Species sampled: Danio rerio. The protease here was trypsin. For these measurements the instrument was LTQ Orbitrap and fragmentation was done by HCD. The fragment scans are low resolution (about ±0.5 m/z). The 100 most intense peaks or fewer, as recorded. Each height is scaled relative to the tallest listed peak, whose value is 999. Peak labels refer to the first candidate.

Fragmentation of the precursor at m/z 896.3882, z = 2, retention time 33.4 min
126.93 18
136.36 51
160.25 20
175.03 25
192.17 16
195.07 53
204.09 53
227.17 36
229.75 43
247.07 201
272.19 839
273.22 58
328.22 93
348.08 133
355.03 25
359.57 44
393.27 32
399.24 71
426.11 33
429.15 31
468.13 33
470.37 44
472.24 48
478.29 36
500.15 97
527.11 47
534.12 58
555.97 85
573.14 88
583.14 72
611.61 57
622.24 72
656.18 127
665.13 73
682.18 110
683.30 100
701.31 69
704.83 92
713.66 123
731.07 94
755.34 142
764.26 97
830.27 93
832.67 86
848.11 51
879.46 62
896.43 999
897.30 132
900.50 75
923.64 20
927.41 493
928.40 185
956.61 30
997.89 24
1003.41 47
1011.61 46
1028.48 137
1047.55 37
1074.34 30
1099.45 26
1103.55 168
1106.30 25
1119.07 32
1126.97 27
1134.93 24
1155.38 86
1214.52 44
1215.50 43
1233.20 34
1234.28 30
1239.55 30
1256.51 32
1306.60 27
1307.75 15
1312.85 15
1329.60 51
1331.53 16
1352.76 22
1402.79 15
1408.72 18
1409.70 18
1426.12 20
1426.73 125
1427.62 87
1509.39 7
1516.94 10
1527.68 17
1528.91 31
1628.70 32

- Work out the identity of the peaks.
  175.03 y1+, 247.07 b2-H2O+, 272.19 y2+, 348.08 b3-H2O+, 573.14 y5+, 701.31 y6+, 704.83 y13-H2O++, 713.66 y13++, 755.34 y14-H2O++, 764.26 b7+, 830.27 y7+, 927.41 y8+, 928.40 y8+ 13C, 1028.48 y9+, 1099.45 y10+, 1214.52 y11+, 1329.60 y12+, 1408.72 y13-H2O+, 1426.73 y13+, 1427.62 y13+ 13C, 1527.68 y14+, 1628.70 y15+

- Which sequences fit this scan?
  YTTPDDATPEQGEDPR
Conf.: 99%
Lower-ranked matches: n/a

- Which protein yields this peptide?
  Guanine nucleotide-binding protein G(s) subunit alpha (gnas, A0A8M1PZ01), residues 343 to 358.